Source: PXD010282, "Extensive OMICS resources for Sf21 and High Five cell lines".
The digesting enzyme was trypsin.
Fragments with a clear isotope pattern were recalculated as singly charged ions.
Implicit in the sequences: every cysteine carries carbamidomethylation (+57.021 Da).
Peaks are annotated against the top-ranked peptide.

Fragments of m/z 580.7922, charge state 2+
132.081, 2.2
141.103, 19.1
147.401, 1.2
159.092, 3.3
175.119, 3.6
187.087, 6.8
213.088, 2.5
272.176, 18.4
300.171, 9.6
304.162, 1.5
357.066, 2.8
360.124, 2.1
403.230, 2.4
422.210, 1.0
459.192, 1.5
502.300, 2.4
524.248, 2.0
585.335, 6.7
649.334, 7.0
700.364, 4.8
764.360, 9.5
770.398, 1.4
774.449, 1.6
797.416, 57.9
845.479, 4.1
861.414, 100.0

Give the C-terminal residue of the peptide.
Arginine, i.e. R.

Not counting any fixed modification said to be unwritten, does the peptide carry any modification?
Affirmative: oxidation on M5.

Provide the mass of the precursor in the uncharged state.
It is 1159.570 Da, since (m/z − 1.00728) × 2 gives that value.

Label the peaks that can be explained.
159.09 = W immonium | 175.12 = y1 | 213.09 = internal-PD | 272.18 = a2 | 300.17 = b2 | 304.16 = y2 | 360.12 = internal-PDM(ox) | 403.23 = y3 | 422.21 = y7-H2O(2+) | 459.19 = internal-PDM(ox)V | 502.30 = y4 | 524.25 = y8(2+) | 585.34 = y5-CH4SO | 649.33 = y5 | 700.36 = y6-CH4SO | 764.36 = y6 | 797.42 = y7-CH4SO | 861.41 = y7

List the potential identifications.
LWPDM(ox)VVER
Conf.: almost certain
Not ruled out: none

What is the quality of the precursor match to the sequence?
Theoretical m/z 580.7921; mass error +0.2 ppm.

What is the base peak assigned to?
m/z 861.414 corresponds to y7, i.e. the last 7 residues (PDMVVER), charge 1+.